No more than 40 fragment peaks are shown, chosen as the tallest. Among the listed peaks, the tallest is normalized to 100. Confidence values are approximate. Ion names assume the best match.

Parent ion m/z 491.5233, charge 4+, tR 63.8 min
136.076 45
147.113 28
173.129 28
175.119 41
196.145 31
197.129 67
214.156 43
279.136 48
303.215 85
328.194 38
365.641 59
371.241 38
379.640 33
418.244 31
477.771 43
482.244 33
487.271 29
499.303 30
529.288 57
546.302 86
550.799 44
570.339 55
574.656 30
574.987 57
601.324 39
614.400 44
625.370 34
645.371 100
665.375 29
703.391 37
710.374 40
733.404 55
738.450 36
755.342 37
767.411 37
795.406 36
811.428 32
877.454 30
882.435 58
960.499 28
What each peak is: 175.119 -> y1+; 214.156 -> a2+; 303.215 -> y2+; 418.244 -> y3+; 487.271 -> precursor-NH3++++; 529.288 -> y9++; 546.302 -> y4+; 550.799 -> b10-H2O++; 574.656 -> y15+++; 574.987 -> y15+++ isotope; 601.324 -> b11-H2O++; 645.371 -> y5+; 665.375 -> int(PRPQVS); 703.391 -> b6-NH3+
First choice: QLPRPQVSPDTVVQDKR
Chance of being right: 0.99
PTMs: none
Mass error: -0.3 ppm
Matched intensity: 40%
From protein: 6-phosphogluconate dehydrogenase, decarboxylating (T25B9.9, Q17761)
Residues: 302-318
Protein's organism: Caenorhabditis elegans
Measured neutral mass: 1962.064 Da

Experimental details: Origin (species): Caenorhabditis elegans. Sample details: material: whole body; genotype: wild type; treatment: Escherichia coli OP50 (control); time: 12 h post L4 (young adult); medium: peptone-free medium plates. Proteins were proteolysed with trypsin. For these measurements the instrument was Orbitrap Fusion Lumos and fragmentation was done by HCD.